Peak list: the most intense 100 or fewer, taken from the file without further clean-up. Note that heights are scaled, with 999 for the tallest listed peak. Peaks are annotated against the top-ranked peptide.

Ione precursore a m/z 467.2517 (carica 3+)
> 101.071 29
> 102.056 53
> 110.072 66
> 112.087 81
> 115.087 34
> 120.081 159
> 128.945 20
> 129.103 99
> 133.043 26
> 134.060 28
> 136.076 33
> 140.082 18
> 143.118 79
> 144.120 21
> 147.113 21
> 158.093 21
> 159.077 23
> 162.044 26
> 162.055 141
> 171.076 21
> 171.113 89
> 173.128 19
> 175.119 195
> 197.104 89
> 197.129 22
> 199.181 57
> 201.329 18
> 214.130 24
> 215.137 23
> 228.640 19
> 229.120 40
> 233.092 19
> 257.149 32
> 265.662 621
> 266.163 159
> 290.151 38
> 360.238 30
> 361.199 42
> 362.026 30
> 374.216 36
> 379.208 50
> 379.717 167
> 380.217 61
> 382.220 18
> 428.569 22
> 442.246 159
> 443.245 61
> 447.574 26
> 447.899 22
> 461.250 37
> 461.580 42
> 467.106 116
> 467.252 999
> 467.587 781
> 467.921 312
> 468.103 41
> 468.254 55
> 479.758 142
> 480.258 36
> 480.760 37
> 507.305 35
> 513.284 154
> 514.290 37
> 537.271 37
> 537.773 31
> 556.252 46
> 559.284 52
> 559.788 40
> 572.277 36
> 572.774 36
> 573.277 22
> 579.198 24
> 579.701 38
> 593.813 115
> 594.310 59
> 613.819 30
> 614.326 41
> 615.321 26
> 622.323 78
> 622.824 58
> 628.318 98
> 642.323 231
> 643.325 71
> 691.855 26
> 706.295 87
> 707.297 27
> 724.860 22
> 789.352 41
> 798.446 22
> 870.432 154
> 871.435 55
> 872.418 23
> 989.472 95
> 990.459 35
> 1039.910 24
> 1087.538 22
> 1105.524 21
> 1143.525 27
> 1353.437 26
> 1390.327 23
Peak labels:
precursor³⁺ 467.25
precursor³⁺ iso1 467.59
y4²⁺ 265.66
precursor³⁺ iso2 467.92
b6 642.32
y1 175.12
y6²⁺ 379.72
y4²⁺ iso1 266.16
b4 442.25
b5 513.28
b8 870.43
y8²⁺ 479.76
y10²⁺ 593.81
y5-NH3 628.32
b2-NH3 197.10
imm R-NH3 112.09
b6 iso1 643.33
y6²⁺ iso1 380.22
b4 iso1 443.25
y10²⁺ iso1 594.31
b8 iso1 871.44
precursor³⁺ iso3 468.25
imm E 102.06
precursor-NH3³⁺ 461.58
a6 614.33
int(LD) 229.12
b5 iso1 514.29
y9²⁺ 537.27
precursor-H2O³⁺ 461.25
y8²⁺ iso2 480.76
y8²⁺ iso1 480.26
y4-NH3²⁺ 257.15
y9²⁺ iso1 537.77
imm Q 101.07
b2 214.13
y1-NH3 158.09
Best candidate: GRLDAELDAQRR
Match confidence: almost certain
Monoisotopic mass: 1398.7328 Da
Backbone bonds with an ion: 7 of 11
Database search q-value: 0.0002
Neutral mass: 1398.733 Da

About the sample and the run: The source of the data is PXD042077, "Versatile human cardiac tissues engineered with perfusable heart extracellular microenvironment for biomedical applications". The sample was sourced from Sus scrofa domesticus. Sample conditions: material: decellularized heart extracellular matrix hydrogel. The peptides come from proteins digested with trypsin. Spectra were acquired by HCD fragmentation; the instrument was Q Exactive HF.